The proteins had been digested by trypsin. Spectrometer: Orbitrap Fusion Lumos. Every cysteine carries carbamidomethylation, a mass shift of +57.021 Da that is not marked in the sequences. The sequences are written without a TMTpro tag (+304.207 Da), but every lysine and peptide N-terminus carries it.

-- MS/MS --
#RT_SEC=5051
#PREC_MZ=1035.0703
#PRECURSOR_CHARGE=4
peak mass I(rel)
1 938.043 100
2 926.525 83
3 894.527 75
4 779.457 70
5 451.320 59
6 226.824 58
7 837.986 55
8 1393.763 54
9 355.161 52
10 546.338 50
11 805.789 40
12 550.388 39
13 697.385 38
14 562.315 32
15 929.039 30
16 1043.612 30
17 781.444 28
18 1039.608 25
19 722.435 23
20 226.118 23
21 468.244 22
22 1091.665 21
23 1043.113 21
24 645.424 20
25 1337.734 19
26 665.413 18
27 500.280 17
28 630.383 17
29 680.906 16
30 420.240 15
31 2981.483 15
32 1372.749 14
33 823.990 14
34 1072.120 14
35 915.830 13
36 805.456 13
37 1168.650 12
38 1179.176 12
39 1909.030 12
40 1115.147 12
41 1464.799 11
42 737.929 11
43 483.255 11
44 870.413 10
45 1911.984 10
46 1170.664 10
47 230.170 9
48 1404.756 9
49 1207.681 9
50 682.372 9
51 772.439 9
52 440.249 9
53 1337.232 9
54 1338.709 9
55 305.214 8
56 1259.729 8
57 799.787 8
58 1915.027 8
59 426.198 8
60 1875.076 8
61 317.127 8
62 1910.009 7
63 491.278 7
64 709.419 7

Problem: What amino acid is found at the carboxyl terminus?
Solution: Lysine, K.

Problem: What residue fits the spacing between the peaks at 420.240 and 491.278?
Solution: Here the gap is 71.038, a match for alanine (A) with its residue mass of 71.037.

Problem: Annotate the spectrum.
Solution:
internal PQ	226.118
whole tag	305.214
internal QGM	317.127
internal PQE	355.161
b(1)	420.240
internal APQE	426.198
y(1)	451.320
internal PQEI	468.244
internal PLGSQ	483.255
b(2)	491.278
b(5)²⁺	546.338
y(2)	550.388
b(3)	562.315
b(7)²⁺	630.383
y(3)	665.413
b(8)²⁺	680.906
y(10)²⁺	697.385
b(9)²⁺	709.419
y(4)	722.435
b(10)²⁺	737.929
b(11)-H2O²⁺	772.439
y(5)	779.457
b(11)²⁺	781.444
b(12)²⁺	837.986
b(13)²⁺	894.527
y(6)	926.525
b(14)-H2O²⁺	929.039
b(14)²⁺	938.043
y(7)	1039.608
b(16)²⁺	1043.113
b(16)²⁺ 13C	1043.612
b(5)	1091.665
b(18)²⁺	1115.147
y(8)	1168.650
b(19)-NH3²⁺	1170.664
b(19)²⁺	1179.176
b(20)²⁺	1207.681
b(22)²⁺	1337.232
b(22)²⁺ 13C	1337.734
b(23)²⁺	1372.749
y(10)	1393.763
y(11)	1464.799
b(14)	1875.076

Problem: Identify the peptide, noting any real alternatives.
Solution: DAAPKPATGGSLLSPLGSQGMQAPQEIFGGDVK, confident